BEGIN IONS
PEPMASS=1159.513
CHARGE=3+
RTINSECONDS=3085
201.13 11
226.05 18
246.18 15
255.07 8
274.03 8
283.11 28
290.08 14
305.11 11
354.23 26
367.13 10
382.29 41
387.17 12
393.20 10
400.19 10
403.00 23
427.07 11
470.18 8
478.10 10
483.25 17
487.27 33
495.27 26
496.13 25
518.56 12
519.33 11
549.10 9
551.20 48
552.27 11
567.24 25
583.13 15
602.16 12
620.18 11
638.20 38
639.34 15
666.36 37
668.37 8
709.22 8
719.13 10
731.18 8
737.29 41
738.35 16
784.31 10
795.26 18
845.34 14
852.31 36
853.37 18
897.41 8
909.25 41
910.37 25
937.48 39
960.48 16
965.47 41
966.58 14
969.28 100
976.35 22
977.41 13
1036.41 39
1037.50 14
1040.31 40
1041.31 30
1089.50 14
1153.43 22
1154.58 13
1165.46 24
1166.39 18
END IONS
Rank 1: AGHTEAAVDLAEAC(cam)GSPGAGVIC(cam)EIMNEDGTM(ox)AR
Estimated confidence: near certain, 99%
Alternative assignments: -
Modified residues: carbamidomethylation on C14, carbamidomethylation on C23 and oxidation on M32
Cleavages seen: 17 of 33
Taxon: Bacillus subtilis
Neutral mass: 3475.517 Da
Order taken from the database: A1-T4, E5-A6, A13-S16, P17-E24, G30-T31, A33-R34
Ion assignments: 246.18 y2, 367.13 b4, 393.20 y3, 478.10 b5-H2O, 483.25 b10++, 549.10 b6-H2O, 551.20 y5, 552.27 y5 M+1, 567.24 b6, 583.13 b12++, 620.18 b7-H2O, 638.20 b7, 639.34 b7 M+1, 666.36 y6, 709.22 a8, 737.29 b8, 738.35 b8 M+1, 795.26 y7, 852.31 b9, 853.37 b9 M+1, 909.25 y8, 910.37 y8 M+1, 965.47 b10, 966.58 b10 M+1, 969.28 y18++, 1036.41 b11, 1037.50 b11 M+1, 1040.31 y9, 1041.31 y9 M+1, 1153.43 y10, 1154.58 y10 M+1, 1165.46 b12, 1166.39 b12 M+1

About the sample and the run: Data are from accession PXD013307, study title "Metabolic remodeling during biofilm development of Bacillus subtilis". The analysed material came from Bacillus subtilis subsp. subtilis NCIB 3610 = ATCC 6051 = DSM 10. Sample details: strain: NCIB 3610; material: pellicle biofilm cells; time: 32 h. The digesting enzyme was trypsin. Which fragmentation method? HCD. Fragment masses are of low resolution, good to about 0.5 m/z.